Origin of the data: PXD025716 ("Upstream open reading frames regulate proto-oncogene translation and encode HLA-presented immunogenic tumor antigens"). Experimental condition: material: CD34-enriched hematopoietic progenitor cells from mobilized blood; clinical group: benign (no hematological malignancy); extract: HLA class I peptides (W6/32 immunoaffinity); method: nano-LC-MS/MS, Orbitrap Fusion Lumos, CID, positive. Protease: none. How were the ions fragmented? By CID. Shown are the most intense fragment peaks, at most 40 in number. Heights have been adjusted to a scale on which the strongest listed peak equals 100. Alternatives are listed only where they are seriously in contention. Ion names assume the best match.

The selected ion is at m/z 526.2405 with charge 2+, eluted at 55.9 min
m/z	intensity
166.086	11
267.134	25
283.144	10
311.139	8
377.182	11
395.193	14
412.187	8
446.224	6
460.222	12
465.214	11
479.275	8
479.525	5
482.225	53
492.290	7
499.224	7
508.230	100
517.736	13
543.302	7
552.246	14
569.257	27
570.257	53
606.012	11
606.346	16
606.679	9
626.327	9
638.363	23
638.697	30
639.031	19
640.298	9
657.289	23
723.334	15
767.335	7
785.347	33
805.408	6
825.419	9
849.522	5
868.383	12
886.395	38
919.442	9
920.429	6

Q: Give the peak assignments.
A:
* 166.086 = y1+ +F
* 267.134 = y2+ +T
* 395.193 = y4+ +GA
* 482.225 = y5+ +S
* 569.257 = y6+ +S
* 640.298 = y7+ +A
* 311.139 = b2+ +YF
* 412.187 = b3+ +T
* 570.257 = b5+ +AS
* 657.289 = b6+ +S
* 785.347 = b8+ +GA
* 886.395 = b9+ +T
* 377.182 = y4-H2O+
* 723.334 = y8-H2O+
* 465.214 = b4-H2O+
* 552.246 = b5-H2O+
* 767.335 = b8-H2O+
* 868.383 = b9-H2O+
* 283.144 = a2+

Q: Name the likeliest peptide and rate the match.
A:
- YFTASSGATF (confidence 99%)

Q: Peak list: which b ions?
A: b2, b3, b5, b6, b8 and b9.

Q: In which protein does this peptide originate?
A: Regulator of microtubule dynamics protein 3 (RMDN3, Q96TC7), residues 158 to 167.

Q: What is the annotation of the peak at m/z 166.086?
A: The peak at m/z 166.086 is y1+: the last residue (F), charge 1+.